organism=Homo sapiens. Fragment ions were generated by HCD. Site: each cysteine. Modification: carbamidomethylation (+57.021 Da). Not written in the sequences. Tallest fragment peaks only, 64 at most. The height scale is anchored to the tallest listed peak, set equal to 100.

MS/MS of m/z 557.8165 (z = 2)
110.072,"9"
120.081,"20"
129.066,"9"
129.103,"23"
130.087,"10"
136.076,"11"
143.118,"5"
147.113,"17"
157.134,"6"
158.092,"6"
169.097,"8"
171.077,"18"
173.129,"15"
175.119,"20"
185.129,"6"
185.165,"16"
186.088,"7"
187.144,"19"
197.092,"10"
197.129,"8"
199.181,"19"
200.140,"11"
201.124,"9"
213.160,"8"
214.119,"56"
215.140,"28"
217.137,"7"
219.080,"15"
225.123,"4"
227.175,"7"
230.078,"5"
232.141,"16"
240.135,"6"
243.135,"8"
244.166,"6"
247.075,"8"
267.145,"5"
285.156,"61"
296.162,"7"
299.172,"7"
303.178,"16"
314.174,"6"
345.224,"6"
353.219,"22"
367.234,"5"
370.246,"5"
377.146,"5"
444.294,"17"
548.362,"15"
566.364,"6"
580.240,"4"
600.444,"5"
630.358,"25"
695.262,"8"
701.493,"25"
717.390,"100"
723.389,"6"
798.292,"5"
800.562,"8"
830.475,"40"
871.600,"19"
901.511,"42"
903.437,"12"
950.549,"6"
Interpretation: VNALSADVLGR
ID confidence: 0.99
Alternative assignments: none found
Calculated monoisotopic mass: 1113.6142 Da
Mass error: +3.8 ppm
Explained intensity: 51%
Cleavages seen: 8 of 10
Protein match: T-complex protein 1 subunit eta (CCT7, Q99832)
Protein positions: 334-344
Protein's organism: Homo sapiens
Observed mass: 1113.618 Da
Ions assigned: 157.13: AL-CO internal, 158.09: y1-NH3+, 173.13: LS-CO internal, 175.12: y1+, 185.13: AL internal, 185.17: VL-CO internal, 186.09: NA internal, 197.09: b2-NH3+, 201.12: LS internal, 213.16: VL internal, 214.12: b2+, 232.14: y2+, 267.15: b3-H2O+, 285.16: b3+, 299.17: NAL internal, 345.22: y3+, 444.29: y4+, 630.36: y6+, 717.39: y7+, 830.48: y8+, 901.51: y9+